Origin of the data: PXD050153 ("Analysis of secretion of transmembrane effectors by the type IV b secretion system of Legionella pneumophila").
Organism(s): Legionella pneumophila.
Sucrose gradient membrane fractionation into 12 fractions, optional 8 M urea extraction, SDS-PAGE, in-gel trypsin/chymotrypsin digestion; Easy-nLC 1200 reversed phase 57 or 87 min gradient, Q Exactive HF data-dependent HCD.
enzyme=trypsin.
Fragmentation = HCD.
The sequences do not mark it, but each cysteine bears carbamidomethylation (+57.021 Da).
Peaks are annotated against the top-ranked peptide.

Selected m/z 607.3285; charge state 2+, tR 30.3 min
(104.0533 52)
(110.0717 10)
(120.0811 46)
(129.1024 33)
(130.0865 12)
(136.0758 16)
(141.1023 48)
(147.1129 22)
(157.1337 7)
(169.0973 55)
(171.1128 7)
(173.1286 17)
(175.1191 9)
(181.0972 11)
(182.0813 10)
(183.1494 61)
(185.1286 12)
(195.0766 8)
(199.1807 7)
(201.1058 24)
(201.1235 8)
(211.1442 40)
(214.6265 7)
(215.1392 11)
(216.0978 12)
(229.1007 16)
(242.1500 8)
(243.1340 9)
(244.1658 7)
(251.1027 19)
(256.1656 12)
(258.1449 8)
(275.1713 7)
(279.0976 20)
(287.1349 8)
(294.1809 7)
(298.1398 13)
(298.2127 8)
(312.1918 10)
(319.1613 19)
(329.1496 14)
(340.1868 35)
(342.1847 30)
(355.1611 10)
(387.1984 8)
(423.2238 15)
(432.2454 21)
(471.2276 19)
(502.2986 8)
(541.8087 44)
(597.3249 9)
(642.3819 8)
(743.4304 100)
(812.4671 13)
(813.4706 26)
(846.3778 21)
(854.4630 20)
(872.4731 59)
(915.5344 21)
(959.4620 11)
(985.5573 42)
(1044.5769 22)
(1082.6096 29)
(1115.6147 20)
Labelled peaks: 743.4304 y7 | 872.4731 y8 | 104.0533 immonium M | 541.8087 y10^2 | 985.5573 y9 | 340.1868 internal-PIE | 129.1024 y1-H2O | 342.1847 b3 | 1082.6096 y10 | 201.1058 a2 | 147.1129 y1 | 432.2454 y4 | 854.4630 y8-H2O | 319.1613 y3 | 471.2276 b4 | 229.1007 b2 | 130.0865 y1-NH3 | 312.1918 internal-PTI | 597.3249 internal-PTIIGD | 294.1809 internal-PTI-H2O
Likeliest peptide: MPIEPTIIGDK (prob. 0.99)
Modifications: none
Calculated mass: 1212.6424 Da
Matched intensity: 45%
Cleavages seen: 7 of 10
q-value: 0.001
Stretches of unproven order: P5-I7, G9-D10